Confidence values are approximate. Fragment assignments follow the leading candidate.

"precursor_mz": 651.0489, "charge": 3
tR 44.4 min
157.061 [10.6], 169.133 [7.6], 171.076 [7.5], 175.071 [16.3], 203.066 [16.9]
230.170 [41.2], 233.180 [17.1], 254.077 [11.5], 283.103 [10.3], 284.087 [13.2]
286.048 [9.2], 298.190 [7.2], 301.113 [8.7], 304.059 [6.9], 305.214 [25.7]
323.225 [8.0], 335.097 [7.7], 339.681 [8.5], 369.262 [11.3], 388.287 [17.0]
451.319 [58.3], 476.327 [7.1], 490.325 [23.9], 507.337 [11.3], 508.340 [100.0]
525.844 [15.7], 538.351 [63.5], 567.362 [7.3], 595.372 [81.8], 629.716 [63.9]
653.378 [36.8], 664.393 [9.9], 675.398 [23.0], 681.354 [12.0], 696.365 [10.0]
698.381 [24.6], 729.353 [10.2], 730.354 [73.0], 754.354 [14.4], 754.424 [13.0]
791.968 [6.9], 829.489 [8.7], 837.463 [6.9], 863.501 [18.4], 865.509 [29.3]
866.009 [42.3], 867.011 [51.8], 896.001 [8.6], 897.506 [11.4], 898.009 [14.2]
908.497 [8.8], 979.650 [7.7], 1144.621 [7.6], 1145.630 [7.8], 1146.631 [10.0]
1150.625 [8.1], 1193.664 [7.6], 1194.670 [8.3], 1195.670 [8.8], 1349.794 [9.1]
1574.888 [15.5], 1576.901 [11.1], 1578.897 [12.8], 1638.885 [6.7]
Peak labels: y1 +K[+304.2071] (451.319), y2 +S (538.351), y3 +N[+0.9840] (653.378), y4 +T (754.424), b1^2 +[+304.2071]-K[+304.2071] (369.262), b3 +LE (979.650), b3^2 (490.325), b4^2 +A (525.844), y5-CH4SO (837.463), y6-CH4SO (908.497), y8-CH4SO (1150.625), b7-CH4SO (1349.794), precursor-CH4SO^3 (629.716), cleaved tag (305.214)
Peptide call: [+304.2071]-K[+304.2071]LEAM[+15.9949]TN[+0.9840]SK[+304.2071] (99%)
Precursor error: -1.5 ppm | Intensity explained: 28% | Bonds covered: 7 of 8

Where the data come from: The sample originates from Homo sapiens. Enzyme: trypsin. Fragmentation by HCD; spectra measured on Orbitrap Exploris 480.